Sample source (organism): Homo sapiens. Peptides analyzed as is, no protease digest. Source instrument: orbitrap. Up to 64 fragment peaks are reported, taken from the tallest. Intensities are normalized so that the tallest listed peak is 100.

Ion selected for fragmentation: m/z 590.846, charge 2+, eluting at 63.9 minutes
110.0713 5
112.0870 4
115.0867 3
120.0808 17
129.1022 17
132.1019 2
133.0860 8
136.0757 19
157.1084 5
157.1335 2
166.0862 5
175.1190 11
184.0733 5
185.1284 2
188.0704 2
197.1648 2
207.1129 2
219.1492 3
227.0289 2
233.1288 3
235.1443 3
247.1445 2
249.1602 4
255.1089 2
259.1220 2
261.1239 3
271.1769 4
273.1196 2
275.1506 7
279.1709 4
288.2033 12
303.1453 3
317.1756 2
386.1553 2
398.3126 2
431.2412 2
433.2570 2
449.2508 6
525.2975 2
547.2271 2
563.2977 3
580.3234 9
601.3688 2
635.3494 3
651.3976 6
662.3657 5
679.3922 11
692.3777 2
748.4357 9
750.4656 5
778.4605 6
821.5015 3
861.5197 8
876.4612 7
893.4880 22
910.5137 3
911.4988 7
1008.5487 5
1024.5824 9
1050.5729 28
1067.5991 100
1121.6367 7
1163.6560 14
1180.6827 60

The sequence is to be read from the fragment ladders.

Precursor neutral mass is 1179.677 Da (m/z 590.846, charge state 2+).

y ions, from the C-terminus, starting at water plus a proton (19.018):
y1 132.1019: +113.0841 = L/I
y2 288.2033: +156.1014 = R
y? 601.3688: +313.1655 = an unassigned stretch
y? 748.4357: +147.0669 = F
y? 861.5197: +113.0840 = L/I
y? 1024.5824: +163.0627 = Y
Mass difference, last y ion to MH+: 156.10 = R

Stepping through the b ions from the N-terminus, beginning from a proton (1.007):
b? 433.2570: +432.2497 = an unassigned stretch
b? 580.3234: +147.0664 = F
b? 679.3922: +99.0688 = V
b? 778.4605: +99.0683 = V
b? 893.4880: +115.0275 = D
Remaining mass between the last b ion and MH+ - H2O: 269.19 = possibly L/I + R

The peptide assignment is RYLFVVDRL, for which the calculated mass is 1179.676 Da. These steps cannot tell L from I.

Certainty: 99%
Annotation:
imm R-NH3: 112.0870
imm F: 120.0808
y1: 132.1019
imm Y: 136.0757
y2-NH3: 271.1769
y2: 288.2033
b2-NH3: 303.1453
b3: 433.2570
b8^2+: 525.2975
b4-NH3: 563.2977
b4: 580.3234
y5: 601.3688
a5: 651.3976
b5-NH3: 662.3657
b5: 679.3922
y6: 748.4357
a6: 750.4656
b6: 778.4605
y7: 861.5197
b7-NH3: 876.4612
b7: 893.4880
y8: 1024.5824
precursor: 1180.6827